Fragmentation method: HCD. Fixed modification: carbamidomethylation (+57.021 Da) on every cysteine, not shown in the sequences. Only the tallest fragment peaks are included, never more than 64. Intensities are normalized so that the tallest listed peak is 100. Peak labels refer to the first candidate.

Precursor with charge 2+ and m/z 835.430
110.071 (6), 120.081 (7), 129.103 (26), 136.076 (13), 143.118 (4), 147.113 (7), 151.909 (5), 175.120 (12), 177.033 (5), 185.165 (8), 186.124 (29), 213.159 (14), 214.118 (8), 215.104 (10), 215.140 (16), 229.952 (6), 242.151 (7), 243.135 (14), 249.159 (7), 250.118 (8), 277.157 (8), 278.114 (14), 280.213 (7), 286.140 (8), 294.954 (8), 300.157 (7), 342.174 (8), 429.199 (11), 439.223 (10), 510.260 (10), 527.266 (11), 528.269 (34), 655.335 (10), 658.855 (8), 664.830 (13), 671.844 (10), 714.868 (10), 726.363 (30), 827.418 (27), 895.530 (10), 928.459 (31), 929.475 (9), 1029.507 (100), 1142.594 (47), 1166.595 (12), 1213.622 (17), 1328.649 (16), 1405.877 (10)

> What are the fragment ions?
175.12 y1 +R | 527.27 y4 +SHQ | 655.34 y5 +Q | 726.36 y6 +A | 827.42 y7 +T | 928.46 y8 +T | 1029.51 y9 +T | 1142.59 y10 +I | 1213.62 y11 +A | 1328.65 y12 +D | 664.83 y12^2+ | 243.14 b2 +EI | 528.27 b5 +VDA | 439.22 b4-H2O | 510.26 b5-H2O | 215.14 a2 | 185.17 internal IV-CO | 213.16 internal IV | 215.10 internal VD | 286.14 internal VDA | 300.16 internal DAI | 110.07 imm(H)

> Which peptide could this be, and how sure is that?
EIVDAITTTAQSHQR
How sure: 99%

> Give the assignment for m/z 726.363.
Peak at m/z 726.363, assigned y6: the last 6 residues (AQSHQR), charge 1+.

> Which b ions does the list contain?
b2 and b5.